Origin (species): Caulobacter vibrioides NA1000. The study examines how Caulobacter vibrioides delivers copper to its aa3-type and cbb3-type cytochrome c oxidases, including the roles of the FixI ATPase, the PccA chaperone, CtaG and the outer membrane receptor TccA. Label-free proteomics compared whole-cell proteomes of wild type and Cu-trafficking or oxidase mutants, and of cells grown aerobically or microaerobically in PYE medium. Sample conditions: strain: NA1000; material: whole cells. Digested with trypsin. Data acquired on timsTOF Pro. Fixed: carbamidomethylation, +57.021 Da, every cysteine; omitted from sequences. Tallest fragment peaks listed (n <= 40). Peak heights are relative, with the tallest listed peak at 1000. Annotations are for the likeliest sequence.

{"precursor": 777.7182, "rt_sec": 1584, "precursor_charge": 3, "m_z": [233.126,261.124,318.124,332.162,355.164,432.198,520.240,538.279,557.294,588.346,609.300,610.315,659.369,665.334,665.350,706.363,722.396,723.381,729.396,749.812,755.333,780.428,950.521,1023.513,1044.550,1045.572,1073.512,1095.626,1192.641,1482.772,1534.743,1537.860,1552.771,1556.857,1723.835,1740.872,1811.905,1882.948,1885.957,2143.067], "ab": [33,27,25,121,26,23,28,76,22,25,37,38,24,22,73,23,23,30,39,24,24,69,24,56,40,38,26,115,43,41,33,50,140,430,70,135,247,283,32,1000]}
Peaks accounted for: 233.126: int(PY-CO) | 261.124: int(PY) | 332.162: int(PYA) | 520.240: b5 | 1023.513: y20 2+ | 1095.626: y11 | 1192.641: y12-H2O | 1723.835: y17-NH3 | 1740.872: y17 | 1811.905: y18 | 1882.948: y19 | 2143.067: y21
Leading candidate: STPYAAQMAAEDAGKKAAEHGVK (prob. 90%)
Chemical formula: C99H159N29O34S | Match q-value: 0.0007 | Taxon: Caulobacter vibrioides | Measured neutral mass: 2330.133 Da | Order taken from the database: S1-T2, Q7-D12, A13-K23